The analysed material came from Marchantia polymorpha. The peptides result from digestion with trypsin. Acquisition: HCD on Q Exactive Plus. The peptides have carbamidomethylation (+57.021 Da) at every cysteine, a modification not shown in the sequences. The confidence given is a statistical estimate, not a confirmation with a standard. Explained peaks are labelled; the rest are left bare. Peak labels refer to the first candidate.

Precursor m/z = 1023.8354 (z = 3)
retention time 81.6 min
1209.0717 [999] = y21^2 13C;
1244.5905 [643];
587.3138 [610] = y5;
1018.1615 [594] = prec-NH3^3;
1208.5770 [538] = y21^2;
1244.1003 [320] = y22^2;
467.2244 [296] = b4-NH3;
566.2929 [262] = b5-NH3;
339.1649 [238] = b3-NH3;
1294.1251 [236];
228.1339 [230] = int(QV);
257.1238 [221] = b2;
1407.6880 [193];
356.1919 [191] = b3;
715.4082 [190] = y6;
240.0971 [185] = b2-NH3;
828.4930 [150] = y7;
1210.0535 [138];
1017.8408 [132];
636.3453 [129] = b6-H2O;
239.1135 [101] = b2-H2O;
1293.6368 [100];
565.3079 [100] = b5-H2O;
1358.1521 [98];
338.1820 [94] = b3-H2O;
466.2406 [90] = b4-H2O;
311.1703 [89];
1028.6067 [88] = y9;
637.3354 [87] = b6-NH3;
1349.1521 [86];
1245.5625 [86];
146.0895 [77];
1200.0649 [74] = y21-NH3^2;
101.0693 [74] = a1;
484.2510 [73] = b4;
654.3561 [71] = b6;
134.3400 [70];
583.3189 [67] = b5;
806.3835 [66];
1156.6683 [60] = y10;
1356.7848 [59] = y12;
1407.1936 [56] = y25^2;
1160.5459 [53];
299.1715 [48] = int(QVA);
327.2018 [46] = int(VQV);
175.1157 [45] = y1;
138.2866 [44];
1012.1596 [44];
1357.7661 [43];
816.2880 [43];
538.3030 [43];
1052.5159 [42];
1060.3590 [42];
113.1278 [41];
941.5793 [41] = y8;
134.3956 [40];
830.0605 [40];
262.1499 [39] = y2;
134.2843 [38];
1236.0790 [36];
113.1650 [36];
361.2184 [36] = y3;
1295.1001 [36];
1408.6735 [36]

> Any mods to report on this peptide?
No.

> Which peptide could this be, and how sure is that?
1) QQVQVAPSEEEEDEDSLQSILKPEVSR | 99%

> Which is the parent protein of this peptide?
Uncharacterized protein (AXG93_59s1230, A0A176W2I9), residues 1019 to 1045 (not unique: other genes encoding it, 1).

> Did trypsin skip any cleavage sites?
None.